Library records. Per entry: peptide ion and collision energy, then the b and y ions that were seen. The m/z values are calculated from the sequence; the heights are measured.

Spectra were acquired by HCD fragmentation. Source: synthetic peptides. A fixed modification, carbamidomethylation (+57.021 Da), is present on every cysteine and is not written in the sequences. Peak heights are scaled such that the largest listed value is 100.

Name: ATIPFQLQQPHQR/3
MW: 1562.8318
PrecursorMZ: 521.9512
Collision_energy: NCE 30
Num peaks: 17
173.0921 16 b2
175.1190 9 y1
269.1483 4 y4^2
303.1775 10 y2
397.2068 3 y6^2
453.7488 9 y7^2
517.7781 18 y8^2
537.2892 71 y4
591.3123 31 y9^2
631.3380 14 b11^2
639.8387 100 y10^2
665.3478 24 y5
696.3807 10 y11^2
793.4064 31 y6
906.4904 31 y7
1034.5490 22 y8
1181.6174 6 y9

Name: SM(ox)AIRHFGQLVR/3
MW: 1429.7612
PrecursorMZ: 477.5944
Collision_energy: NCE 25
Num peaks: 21
175.1190 5 y1
235.0747 12 b2
274.1874 1 y2
306.1118 4 b3
356.6816 8 b6^2
360.2136 6 y6^2
387.2714 4 y3
428.7430 3 y7^2
430.2158 8 b7^2
458.7265 4 b8^2
506.7936 12 y8^2
515.3300 5 y4
522.7558 4 b9^2
563.3356 18 y9^2
572.3515 21 y5
575.2970 3 b5
579.2979 4 b10^2
598.8542 100 y10^2
672.3719 4 y11^2
712.3559 8 b6
719.4199 6 y6

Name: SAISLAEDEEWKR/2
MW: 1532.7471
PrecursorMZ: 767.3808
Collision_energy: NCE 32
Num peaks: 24
159.0764 28 b2
175.1190 28 y1
272.1605 36 b3
303.2139 9 y2
359.1925 33 b4
431.7063 1 y6^2
472.2766 7 b5
489.2932 15 y3
496.2276 3 y7^2
531.7462 13 y8^2
543.3137 3 b6
588.2882 13 y9^2
618.3358 12 y4
631.8042 26 y10^2
688.3463 15 y11^2
723.8648 3 y12^2
747.3784 27 y5
862.4053 30 y6
991.4479 52 y7
1045.4684 5 b10
1062.4851 100 y8
1175.5691 30 y9
1262.6012 60 y10
1375.6852 5 y11

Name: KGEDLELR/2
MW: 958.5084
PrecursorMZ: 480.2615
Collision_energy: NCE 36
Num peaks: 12
175.1190 21 y1
186.1237 3 b2
288.2030 36 y2
315.1663 2 b3
417.2456 6 y3
430.1932 3 b4
530.3297 31 y4
543.2773 1 b5
645.3566 18 y5
672.3199 3 b6
774.3992 16 y6
831.4207 100 y7

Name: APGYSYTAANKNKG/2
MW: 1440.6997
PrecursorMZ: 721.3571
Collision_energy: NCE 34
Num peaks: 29
169.0972 52 b2
204.1343 38 y2
226.1186 100 b3
318.1772 28 y3
389.1819 23 b4
446.2722 24 y4
476.2140 17 b5
527.2698 5 y10^2
560.3151 29 y5
608.8015 8 y11^2
619.7936 4 b12^2
631.3522 27 y6
637.3122 11 y12^2
639.2773 7 b6
683.8411 9 b13^2
685.8386 75 y13^2
702.3893 35 y7
740.3250 8 b7
803.4370 49 y8
811.3621 11 b8
882.3992 5 b9
966.5003 39 y9
996.4421 8 b10
1053.5323 73 y10
1124.5371 7 b11
1216.5957 14 y11
1238.5801 9 b12
1273.6172 46 y12
1370.6699 5 y13

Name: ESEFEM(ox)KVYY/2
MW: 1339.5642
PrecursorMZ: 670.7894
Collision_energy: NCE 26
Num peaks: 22
182.0812 61 y1
217.0819 11 b2
345.1445 100 y2
346.1245 9 b3
444.2129 2 y3
449.1866 4 b7^2
493.1929 3 b4
498.2308 6 y7^2
498.7208 10 b8^2
562.7521 2 y8^2
572.3079 12 y4
580.2524 3 b9^2
622.2355 3 b5
719.3433 16 y5
769.2709 6 b6
848.3859 21 y6
897.3658 15 b7
995.4543 21 y7
996.4343 84 b8
1124.4968 7 y8
1159.4976 19 b9
1211.5289 2 y9

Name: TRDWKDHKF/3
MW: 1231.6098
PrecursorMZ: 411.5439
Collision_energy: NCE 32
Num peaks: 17
166.0863 21 y1
216.1237 3 y3^2
258.1561 7 b2
273.6372 2 y4^2
294.1812 16 y2
373.1830 100 b3
401.6957 5 b6^2
430.7243 6 y6^2
431.2401 15 y3
470.2252 25 b7^2
534.2727 19 b8^2
546.2671 12 y4
559.2623 13 b4
674.3621 8 y5
687.3573 7 b5
802.3842 11 b6
939.4431 4 b7

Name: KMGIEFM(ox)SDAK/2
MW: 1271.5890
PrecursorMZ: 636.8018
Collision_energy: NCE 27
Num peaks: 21
147.1128 24 y1
218.1499 100 y2
260.1427 24 b2
317.1642 4 b3
333.1768 4 y3
420.2089 10 y4
430.2483 16 b4
528.2305 4 b9^2
559.2908 13 b5
567.2443 9 y5
572.7543 7 y10^2
706.3593 7 b6
714.3127 23 y6
843.3553 44 y7
853.3947 6 b7
940.4267 3 b8
956.4393 9 y8
1013.4608 99 y9
1055.4536 64 b9
1126.4907 20 b10
1144.5013 81 y10